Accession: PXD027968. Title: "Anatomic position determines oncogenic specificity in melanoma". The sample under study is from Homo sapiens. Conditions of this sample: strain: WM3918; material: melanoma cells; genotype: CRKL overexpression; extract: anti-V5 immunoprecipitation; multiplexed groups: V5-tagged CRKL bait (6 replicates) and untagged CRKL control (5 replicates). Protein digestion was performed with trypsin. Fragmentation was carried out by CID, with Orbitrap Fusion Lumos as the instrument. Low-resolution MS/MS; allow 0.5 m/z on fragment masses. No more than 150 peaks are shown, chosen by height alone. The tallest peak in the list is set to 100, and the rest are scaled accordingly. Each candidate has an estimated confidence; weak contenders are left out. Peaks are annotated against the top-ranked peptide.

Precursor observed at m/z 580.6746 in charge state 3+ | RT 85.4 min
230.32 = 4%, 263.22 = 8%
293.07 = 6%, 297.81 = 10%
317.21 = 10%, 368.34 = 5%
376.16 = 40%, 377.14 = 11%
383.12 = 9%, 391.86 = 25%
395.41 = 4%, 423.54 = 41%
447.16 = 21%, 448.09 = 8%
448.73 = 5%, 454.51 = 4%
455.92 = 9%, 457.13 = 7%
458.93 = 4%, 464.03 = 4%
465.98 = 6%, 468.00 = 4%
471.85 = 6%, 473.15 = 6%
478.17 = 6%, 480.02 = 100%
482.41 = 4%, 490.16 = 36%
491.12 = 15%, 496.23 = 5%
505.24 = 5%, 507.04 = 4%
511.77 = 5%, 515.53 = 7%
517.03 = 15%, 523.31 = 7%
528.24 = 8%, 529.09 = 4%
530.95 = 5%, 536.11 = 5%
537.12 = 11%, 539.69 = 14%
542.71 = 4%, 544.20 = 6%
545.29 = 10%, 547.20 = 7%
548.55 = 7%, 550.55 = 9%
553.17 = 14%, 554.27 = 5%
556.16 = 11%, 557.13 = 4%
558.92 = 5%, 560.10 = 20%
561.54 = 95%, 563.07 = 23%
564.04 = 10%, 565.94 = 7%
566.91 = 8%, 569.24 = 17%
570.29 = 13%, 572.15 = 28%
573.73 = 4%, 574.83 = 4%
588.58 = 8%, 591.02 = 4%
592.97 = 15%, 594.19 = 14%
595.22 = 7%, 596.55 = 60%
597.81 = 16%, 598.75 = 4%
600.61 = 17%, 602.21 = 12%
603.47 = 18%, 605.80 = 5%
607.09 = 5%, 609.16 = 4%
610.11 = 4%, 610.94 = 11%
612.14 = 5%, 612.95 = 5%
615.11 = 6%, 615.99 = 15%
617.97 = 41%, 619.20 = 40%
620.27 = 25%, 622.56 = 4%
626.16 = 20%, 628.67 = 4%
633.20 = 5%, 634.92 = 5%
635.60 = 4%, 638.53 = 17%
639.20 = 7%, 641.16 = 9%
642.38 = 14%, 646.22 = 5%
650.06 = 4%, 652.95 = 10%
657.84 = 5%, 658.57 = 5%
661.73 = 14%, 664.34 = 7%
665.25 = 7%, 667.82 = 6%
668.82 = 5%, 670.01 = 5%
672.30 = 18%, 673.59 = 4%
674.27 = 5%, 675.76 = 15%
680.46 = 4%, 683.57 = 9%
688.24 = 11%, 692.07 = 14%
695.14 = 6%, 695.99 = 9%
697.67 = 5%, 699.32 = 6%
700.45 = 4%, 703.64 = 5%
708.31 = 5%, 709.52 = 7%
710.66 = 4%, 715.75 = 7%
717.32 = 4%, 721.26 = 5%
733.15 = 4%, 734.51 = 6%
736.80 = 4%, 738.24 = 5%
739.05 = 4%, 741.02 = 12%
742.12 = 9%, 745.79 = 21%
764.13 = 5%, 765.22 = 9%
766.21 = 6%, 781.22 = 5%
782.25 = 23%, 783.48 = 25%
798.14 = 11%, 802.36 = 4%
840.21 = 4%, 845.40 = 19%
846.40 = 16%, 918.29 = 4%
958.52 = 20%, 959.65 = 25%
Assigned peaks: y1 376.16, y1 isotope 377.14, b5 2+ 423.54, b6 2+ 480.02, y2 490.16, y2 isotope 491.12, b7 2+ 561.54, y7 2+ 569.24, y3-NH3 602.21, b4 717.32, y4 782.25, b5 845.40, b6 958.52
Match: [+229.1629]-ILFNQLYENK[+229.1629]
Match confidence: 0.99
Elemental formula: C76[13C]8H132N16[15N]2O21
Cleavages seen: 7 of 9
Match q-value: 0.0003
Species: Homo sapiens
Observed mass: 1739.002 Da